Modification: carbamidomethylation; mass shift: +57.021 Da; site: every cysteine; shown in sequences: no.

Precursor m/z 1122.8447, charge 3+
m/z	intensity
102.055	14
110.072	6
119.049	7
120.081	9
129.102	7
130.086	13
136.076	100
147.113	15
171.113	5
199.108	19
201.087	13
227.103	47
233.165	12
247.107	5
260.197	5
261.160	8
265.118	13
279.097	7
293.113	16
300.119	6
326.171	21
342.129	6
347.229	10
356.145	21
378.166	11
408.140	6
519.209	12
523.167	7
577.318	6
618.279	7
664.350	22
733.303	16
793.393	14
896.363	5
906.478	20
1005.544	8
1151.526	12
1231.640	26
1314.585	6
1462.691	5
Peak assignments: [(102.06, "immonium E"), (120.08, "immonium F"), (129.10, "y1-H2O"), (130.09, "y1-NH3"), (136.08, "immonium Y"), (147.11, "y1"), (171.11, "internal-VA"), (199.11, "internal-TP"), (201.09, "internal-AE"), (227.10, "internal-PE"), (233.17, "a2"), (260.20, "y2"), (261.16, "b2"), (265.12, "internal-EY-CO"), (279.10, "internal-DY"), (293.11, "internal-EY"), (326.17, "internal-PEV"), (342.13, "internal-DPE"), (347.23, "y3"), (356.15, "internal-PEE"), (378.17, "internal-YVD"), (408.14, "internal-YED"), (519.21, "internal-PEEY"), (523.17, "internal-YEDD"), (577.32, "y5"), (618.28, "internal-PEEYV"), (664.35, "y6"), (733.30, "internal-PEEYVD"), (793.39, "y7"), (906.48, "y8"), (1005.54, "y9"), (1151.53, "b10"), (1231.64, "y11"), (1314.59, "b11")]
Sequence: LFGTPEEYVDYVAEYEDDPEVLESTESIK (probable, 90%)
Modified residues: none | Calculated monoisotopic mass: 3365.5239 Da | Share of listed intensity explained: 94% | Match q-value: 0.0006 | Observed mass: 3365.512 Da | Specificity: one end was not made by the enzyme | Order taken from the database: L1-F2, G3-D10, V12-D18, P19-E20, T25-E26

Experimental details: Sample organism: Rattus norvegicus. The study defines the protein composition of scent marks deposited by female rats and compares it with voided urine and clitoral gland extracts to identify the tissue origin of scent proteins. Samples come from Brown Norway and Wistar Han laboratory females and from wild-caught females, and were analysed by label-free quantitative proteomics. The sample: method: nanoLC-MS/MS, data-dependent acquisition, label-free. Proteins were subjected to digestion with trypsin.